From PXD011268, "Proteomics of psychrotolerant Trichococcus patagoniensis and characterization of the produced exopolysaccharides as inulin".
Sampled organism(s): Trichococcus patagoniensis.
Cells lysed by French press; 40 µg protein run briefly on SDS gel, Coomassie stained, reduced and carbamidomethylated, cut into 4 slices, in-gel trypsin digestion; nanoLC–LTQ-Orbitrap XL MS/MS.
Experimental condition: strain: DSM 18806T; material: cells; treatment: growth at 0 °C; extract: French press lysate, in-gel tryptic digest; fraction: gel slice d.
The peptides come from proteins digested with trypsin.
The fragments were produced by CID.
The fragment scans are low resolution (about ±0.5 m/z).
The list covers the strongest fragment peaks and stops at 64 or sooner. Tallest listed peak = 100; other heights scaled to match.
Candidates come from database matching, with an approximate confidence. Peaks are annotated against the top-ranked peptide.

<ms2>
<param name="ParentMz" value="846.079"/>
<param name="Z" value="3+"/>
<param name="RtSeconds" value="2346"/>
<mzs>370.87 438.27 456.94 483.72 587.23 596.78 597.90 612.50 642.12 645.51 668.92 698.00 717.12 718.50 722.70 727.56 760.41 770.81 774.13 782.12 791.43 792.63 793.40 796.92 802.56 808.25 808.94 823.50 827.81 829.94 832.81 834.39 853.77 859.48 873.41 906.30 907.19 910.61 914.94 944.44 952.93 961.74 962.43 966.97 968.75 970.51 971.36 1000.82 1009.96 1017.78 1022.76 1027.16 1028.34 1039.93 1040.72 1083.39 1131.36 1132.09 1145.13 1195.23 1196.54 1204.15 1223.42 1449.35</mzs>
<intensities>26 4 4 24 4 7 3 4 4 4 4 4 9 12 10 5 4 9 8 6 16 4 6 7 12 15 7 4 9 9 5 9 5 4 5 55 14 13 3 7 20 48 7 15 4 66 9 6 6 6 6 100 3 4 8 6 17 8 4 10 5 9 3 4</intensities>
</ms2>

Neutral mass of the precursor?
2535.215 Da, which is the difference m/z − 1.00728 multiplied by 3.

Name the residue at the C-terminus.
Lysine, symbol K.

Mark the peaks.
717.12: y(7), 944.44: y(9), 791.43: y(14) 2+, 906.30: y(16) 2+, 970.51: y(17) 2+, 1027.16: y(18) 2+, 1083.39: y(19) 2+, 722.70: y(19) 3+, 370.87: b(4), 853.77: b(15) 2+, 910.61: b(16) 2+, 966.97: b(17) 2+, 1131.36: b(20) 2+, 1195.23: b(22) 2+, 961.74: y(17)-NH3 2+ or y(17)-H2O 2+

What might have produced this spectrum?
(-17.03)-QGSDLLQDDFSHEHNLIITDAGK [99%]

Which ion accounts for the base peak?
The identity of the m/z 1027.16 peak is y(18) 2+: the last 18 residues (LQDDFSHEHNLIITDAGK), charge 2+.

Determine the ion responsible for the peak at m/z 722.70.
Peak m/z 722.70 -> y(19) 3+: the last 19 residues (LLQDDFSHEHNLIITDAGK), charge 3+.